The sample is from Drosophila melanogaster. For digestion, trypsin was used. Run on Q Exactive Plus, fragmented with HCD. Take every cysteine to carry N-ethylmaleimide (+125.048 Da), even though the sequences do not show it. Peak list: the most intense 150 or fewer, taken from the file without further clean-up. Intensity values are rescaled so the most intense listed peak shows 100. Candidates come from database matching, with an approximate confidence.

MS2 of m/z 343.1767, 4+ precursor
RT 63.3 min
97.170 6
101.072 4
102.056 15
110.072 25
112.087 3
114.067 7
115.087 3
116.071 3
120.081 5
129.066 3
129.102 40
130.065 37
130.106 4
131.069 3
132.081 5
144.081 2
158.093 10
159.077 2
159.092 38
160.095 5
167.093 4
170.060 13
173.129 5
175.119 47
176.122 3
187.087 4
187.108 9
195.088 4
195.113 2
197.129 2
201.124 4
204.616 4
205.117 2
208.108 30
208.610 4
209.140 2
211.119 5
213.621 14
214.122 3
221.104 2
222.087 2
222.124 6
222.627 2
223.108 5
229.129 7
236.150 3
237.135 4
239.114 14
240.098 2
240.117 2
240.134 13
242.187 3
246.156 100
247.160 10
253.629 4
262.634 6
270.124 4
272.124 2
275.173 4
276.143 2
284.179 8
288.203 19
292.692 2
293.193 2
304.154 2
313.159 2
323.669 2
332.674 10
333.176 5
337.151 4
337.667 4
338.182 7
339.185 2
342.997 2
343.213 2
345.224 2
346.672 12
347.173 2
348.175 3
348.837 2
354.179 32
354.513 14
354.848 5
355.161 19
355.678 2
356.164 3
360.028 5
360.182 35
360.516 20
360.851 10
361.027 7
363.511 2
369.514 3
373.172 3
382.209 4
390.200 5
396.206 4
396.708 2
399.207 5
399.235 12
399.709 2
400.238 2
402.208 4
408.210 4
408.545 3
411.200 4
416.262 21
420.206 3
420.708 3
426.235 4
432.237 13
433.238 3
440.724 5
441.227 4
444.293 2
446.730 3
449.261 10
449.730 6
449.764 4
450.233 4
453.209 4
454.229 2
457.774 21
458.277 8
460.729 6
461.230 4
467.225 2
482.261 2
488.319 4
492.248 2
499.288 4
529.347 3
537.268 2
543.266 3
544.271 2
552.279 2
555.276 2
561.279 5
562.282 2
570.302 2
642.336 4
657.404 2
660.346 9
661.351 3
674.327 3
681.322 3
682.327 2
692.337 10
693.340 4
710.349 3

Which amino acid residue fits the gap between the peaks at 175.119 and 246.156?
The match is alanine (A): gap 71.037, residue mass 71.037.

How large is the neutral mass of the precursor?
From (m/z − 1.00728) × 4 we get 1368.678 Da.

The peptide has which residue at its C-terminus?
It is arginine (R).

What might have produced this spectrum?
EKDVTHVEWAR (almost certain, 99%)

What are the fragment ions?
102.06 (a1) | 110.07 (imm H) | 112.09 (imm R-17) | 158.09 (y1-17) | 159.09 (imm W) | 160.10 (imm W isotope) | 173.13 (internal VT-28) | 175.12 (y1) | 176.12 (y1 isotope) | 187.09 (b3^2) | 201.12 (internal VT) | 208.11 (y3-17^2) | 208.61 (y3-17^2 isotope) | 209.14 (internal HV-28) | 211.12 (internal TH-28) | 221.10 (internal TH-18) | 229.13 (y2-17) | 237.14 (internal HV) | 239.11 (internal TH) | 240.12 (internal TH isotope) | 240.13 (b2-18) | 246.16 (y2) | 247.16 (y2 isotope) | 338.18 (internal VTH) | 339.19 (internal VTH isotope) | 346.67 (b6-18^2) | 347.17 (b6-18^2 isotope) | 355.16 (b3-18) | 355.68 (b6^2) | 356.16 (b3-18 isotope) | 373.17 (b3) | 390.20 (y6-18^2) | 396.21 (b7-18^2) | 396.71 (b7-18^2 isotope) | 399.21 (y6^2) | 399.71 (y6^2 isotope) | 432.24 (y3) | 433.24 (y3 isotope) | 440.72 (y7-18^2) | 441.23 (y7-18^2 isotope) | 449.73 (y7^2) | 450.23 (y7^2 isotope) | 453.21 (internal DVTH) | 454.23 (b4-18) | 460.73 (b8-18^2) | 461.23 (b8-18^2 isotope) | 467.23 (internal THVE) | 543.27 (y4-18) | 544.27 (y4-18 isotope) | 555.28 (b5-18) | 561.28 (y4) | 562.28 (y4 isotope) | 642.34 (y5-18) | 660.35 (y5) | 661.35 (y5 isotope) | 692.34 (b6-18) | 693.34 (b6-18 isotope) | 710.35 (b6)